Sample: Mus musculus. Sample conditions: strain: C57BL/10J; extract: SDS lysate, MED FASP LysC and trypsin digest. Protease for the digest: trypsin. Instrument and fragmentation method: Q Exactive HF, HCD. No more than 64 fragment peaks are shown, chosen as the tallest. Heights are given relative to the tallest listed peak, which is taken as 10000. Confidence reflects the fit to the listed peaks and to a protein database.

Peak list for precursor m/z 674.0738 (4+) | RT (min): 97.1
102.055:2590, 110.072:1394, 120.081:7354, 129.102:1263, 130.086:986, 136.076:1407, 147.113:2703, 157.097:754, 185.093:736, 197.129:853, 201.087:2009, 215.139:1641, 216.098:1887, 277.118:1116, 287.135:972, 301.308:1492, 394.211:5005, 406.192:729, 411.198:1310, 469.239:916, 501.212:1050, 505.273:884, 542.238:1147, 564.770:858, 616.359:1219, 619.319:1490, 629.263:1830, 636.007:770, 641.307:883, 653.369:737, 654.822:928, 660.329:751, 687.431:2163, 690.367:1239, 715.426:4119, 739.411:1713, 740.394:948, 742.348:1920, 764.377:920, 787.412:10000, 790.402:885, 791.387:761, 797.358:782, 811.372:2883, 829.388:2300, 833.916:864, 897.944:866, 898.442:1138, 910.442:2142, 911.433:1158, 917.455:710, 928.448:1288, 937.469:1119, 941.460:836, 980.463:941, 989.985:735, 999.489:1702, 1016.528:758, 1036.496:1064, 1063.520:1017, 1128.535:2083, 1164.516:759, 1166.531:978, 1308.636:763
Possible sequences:
1. AYHEQLSVAEITNACFEPANQMVK, probability 99%
Mods: none; Share of listed intensity explained: 71%; Bonds covered: 14 of 23; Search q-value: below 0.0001; Residues the ladder does not order: A1-E4, I11-A14, F16-E17, Q21-V23
Fragment ions: {"147.113": "y_1", "505.273": "y_4", "619.319": "y_5", "690.367": "y_6", "787.412": "y_7", "394.211": "y_7++", "1063.520": "y_9", "1166.531": "y_10", "501.212": "b_4", "629.263": "b_5", "742.348": "b_6", "829.388": "b_7", "928.448": "b_8", "999.489": "b_9", "1128.535": "b_10", "564.770": "b_10++", "764.377": "b_14++", "129.102": "y_1-H2O", "130.086": "y_1-NH3", "898.442": "y_8-H2O", "811.372": "b_7-H2O", "406.192": "b_7-H2O++", "910.442": "b_8-H2O", "911.433": "b_8-NH3", "197.129": "int. IT-H2O", "201.087": "int. AE", "215.139": "int. IT", "216.098": "int. TN", "277.118": "int. FE", "287.135": "int. TNA", "411.198": "int. PANQ", "542.238": "int. PANQM", "641.307": "int. PANQMV", "102.055": "immonium E", "110.072": "immonium H", "120.081": "immonium F", "136.076": "immonium Y"}